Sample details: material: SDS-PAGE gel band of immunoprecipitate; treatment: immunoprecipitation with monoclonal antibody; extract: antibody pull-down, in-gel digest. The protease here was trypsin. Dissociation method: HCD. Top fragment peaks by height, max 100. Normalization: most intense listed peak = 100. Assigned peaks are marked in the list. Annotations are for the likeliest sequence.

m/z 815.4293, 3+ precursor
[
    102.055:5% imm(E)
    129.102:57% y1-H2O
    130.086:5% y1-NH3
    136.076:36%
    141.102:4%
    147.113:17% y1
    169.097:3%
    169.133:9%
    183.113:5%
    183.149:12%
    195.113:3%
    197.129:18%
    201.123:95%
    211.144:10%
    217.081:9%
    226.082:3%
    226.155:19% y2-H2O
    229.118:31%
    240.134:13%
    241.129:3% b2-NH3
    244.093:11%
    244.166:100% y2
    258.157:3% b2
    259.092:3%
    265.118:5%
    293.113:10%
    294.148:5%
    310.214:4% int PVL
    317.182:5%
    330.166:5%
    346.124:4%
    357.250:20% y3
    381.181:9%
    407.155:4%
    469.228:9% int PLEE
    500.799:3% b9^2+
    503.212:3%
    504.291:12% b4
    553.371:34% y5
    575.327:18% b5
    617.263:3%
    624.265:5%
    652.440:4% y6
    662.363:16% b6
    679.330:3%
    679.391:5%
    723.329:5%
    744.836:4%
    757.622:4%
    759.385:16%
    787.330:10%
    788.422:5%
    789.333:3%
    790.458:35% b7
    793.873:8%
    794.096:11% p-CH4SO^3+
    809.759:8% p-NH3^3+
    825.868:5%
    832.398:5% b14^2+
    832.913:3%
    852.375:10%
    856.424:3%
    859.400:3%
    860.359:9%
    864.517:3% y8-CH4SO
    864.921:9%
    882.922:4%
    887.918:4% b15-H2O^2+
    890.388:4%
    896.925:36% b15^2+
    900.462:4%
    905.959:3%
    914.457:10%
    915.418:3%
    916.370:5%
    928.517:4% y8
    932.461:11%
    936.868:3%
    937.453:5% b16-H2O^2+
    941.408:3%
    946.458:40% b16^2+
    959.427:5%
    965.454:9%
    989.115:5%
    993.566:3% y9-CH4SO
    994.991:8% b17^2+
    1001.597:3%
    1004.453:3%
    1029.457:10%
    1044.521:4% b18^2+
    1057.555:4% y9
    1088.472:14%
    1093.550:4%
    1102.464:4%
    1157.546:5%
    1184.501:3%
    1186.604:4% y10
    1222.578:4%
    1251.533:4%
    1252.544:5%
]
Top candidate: TRFVASKPLEEEEM[Oxidation]EVPVLPK
Reliability: high
Alternatives: n/a
Formula: C109H178N26O35S; Calculated monoisotopic mass: 2443.2669 Da; Bonds covered: 16 of 20; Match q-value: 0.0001; From protein: Nuclear pore complex protein Nup153 (NUP153, P49790); Residues: 454-474; Protein's organism: Homo sapiens; Residues the ladder does not order: T1-R2, F3-V4, P8-L9
Further peaks fit a co-eluting peptide: DLTDEEKQEYLNEYEAEKIEYNESM[Oxidation]K, charge 4, m/z 814.86; its peaks: b2 = 229.118, y2 = 294.148, b3 = 330.166, y3 = 381.181, y5 = 624.265, y6 = 787.330, y7 = 916.370, b8 = 959.427, y8 = 1029.457, b9 = 1088.472, y9 = 1157.546, b10 = 1251.533